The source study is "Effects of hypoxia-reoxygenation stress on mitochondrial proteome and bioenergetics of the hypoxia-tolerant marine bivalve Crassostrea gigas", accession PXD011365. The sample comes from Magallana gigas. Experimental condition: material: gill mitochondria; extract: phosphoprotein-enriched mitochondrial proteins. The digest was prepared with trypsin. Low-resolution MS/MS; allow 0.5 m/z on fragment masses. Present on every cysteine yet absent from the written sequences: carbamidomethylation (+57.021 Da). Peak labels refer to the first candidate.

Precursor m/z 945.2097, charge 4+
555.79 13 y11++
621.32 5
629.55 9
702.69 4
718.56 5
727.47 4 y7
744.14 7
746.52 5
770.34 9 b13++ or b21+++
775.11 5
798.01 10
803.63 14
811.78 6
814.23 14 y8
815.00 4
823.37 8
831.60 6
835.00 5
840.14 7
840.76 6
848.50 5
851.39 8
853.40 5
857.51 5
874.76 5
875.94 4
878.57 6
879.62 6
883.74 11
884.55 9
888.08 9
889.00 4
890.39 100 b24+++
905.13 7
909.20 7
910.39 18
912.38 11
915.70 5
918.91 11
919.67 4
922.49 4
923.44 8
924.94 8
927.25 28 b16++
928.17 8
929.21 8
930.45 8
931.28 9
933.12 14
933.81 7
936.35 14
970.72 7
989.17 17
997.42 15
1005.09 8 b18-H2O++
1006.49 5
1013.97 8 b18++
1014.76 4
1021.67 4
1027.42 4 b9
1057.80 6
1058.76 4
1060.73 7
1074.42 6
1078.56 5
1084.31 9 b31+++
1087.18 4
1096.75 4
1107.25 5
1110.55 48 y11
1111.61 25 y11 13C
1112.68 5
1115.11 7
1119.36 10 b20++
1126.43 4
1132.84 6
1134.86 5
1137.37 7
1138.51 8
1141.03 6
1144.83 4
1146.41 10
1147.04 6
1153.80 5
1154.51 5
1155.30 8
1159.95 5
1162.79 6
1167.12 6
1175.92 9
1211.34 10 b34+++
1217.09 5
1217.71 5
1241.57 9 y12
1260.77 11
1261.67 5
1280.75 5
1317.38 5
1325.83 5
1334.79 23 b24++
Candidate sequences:
1. (-17.03)-QM(+15.99)PVHYGSQDLHFVTISSPLATQMPQASGAAYAFK [0.50]
2. (-17.03)-QMPVHYGSQDLHFVTISSPLATQM(+15.99)PQASGAAYAFK [0.45]
The peaks do not settle the modification site.